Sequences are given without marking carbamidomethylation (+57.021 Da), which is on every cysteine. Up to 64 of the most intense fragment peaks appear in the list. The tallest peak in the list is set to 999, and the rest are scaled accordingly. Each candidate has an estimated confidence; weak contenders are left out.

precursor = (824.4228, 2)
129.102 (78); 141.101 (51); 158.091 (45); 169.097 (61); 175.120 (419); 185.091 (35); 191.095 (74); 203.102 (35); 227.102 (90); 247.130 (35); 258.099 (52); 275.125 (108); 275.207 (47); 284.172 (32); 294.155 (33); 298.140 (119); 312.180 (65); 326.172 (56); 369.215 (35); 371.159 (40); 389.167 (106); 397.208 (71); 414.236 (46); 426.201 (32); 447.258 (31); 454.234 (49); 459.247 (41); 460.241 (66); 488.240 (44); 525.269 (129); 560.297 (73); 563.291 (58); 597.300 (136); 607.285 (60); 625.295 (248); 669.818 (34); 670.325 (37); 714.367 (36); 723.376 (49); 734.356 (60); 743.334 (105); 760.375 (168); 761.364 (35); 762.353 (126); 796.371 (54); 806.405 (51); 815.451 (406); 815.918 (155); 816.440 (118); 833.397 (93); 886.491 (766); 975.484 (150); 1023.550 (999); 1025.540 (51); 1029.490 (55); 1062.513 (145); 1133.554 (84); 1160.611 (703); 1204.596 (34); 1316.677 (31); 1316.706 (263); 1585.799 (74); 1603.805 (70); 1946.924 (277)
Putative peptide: TTEGVHHAGVVTFHR
Certainty: firm, 99%
Modified residues: none | Chemical formula: C72H110N24O21 | Calculated monoisotopic mass: 1646.8277 Da | Intensity explained: 67% | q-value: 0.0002 | From protein: Polyketide cyclase / dehydrase and lipid transport (SRIMR7_39305, A0ABY3ZFH0) | Taxon: Streptomyces rimosus | Residues the ladder does not order: G9-V11
Fragment assignments: y1 175.120; y2 312.180; y3 459.247; y4 560.297; y7 815.451; y8 886.491; y9 1023.550; y10 1160.611; y12 1316.706; y13++ 723.376; b2 203.102; b4 389.167; b5 488.240; b6 625.295; b7 762.353; b8 833.397; y1-NH3 158.091; y13-H2O++ 714.367; b2-H2O 185.091; b4-H2O 371.159; b6-H2O 607.285; a5 460.241; a6 597.300; a7 734.356; parent-NH3++ 815.918; int. HH-CO 247.130; int. HH 275.125; int. GVH 294.155; int. VVTF 447.258

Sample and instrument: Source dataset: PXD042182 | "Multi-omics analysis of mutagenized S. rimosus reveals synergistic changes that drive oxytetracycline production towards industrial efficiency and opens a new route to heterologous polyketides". Sample species: Streptomyces rimosus subsp. rimosus. Sample conditions: material: cells. The enzyme used for digestion was trypsin. For these measurements the instrument was Q Exactive HF. These are deconvoluted peaks, so an ion of higher charge, the precursor included, can appear at its 1+ m/z.